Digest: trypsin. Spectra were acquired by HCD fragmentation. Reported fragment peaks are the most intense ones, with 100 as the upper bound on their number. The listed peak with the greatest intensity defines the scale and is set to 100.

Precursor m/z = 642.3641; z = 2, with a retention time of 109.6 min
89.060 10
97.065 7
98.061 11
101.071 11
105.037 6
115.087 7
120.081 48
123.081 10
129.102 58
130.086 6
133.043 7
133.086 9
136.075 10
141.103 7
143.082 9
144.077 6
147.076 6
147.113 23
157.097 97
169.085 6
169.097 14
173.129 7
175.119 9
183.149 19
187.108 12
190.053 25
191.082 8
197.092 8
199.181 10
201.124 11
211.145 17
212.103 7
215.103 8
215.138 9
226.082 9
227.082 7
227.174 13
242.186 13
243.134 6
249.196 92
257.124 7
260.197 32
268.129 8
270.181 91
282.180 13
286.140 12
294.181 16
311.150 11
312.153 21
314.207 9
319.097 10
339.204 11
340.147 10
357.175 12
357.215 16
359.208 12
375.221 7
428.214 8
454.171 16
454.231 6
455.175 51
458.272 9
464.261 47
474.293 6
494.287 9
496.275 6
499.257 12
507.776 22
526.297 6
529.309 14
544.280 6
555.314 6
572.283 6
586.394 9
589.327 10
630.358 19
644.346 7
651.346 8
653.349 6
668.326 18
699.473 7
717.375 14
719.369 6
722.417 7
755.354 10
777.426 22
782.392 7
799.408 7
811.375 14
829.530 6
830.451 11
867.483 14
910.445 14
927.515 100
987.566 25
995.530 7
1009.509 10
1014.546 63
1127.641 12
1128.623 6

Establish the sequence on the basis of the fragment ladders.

Given a precursor m/z of 642.3641 and a charge of 2+, the neutral mass equals 1282.714 Da.

The y series is read from the C-terminus and starts from water plus a proton (19.018):
y1 147.113: +128.095 = K
y2 260.197: +113.084 = L/I
y3 375.221: +115.024 = D
y4 474.293: +99.072 = V
y6 717.375: +243.082 = possibly D + Q, or E + N, or G + W (order not shown)
y8 927.515: +210.140 = possibly L/I + P (order not shown)
y9 1014.546: +87.031 = S
The gap from the last y ion to the whole peptide (MH+) is 269.17, which corresponds to possibly L/I + R (order not shown)

Beginning at a proton (1.007), read the b ions from the N-terminus:
b 157.097: +156.090 = possibly R, or G + V (order not shown)
b 270.181: +113.084 = L/I
b 357.215: +87.034 = S

Sequence with mass gaps: {156.090}LS{210.140}{243.082}VDLK. Read L as L or I.

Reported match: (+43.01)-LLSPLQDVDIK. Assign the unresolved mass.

The gap of 156.090 is (+43.01)-L, calculated 156.090.
The gap of 210.140 is PL, calculated 210.137.
The gap of 243.082 is QD, calculated 243.086.
Total: 1282.713 Da calculated, 1282.714 Da from the precursor.

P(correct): 0.99
Peak identities: 101.071 immonium Q | 129.102 a1 | 130.086 y1-17 | 147.113 y1 | 157.097 b1 | 173.129 internal-LS-28 | 183.149 internal-PL-28 | 187.108 internal-DV-28 | 201.124 internal-LS | 211.145 internal-PL | 215.103 internal-DV | 242.186 a2 | 260.197 y2 | 270.181 b2 | 339.204 b3-18 | 357.175 internal-LQD | 357.215 b3 | 375.221 y3 | 454.231 internal-PLQD | 464.261 y8(2+) | 474.293 y4 | 507.776 y9(2+) | 555.314 y10-18(2+) | 668.326 internal-PLQDVD | 717.375 y6 | 927.515 y8 | 1014.546 y9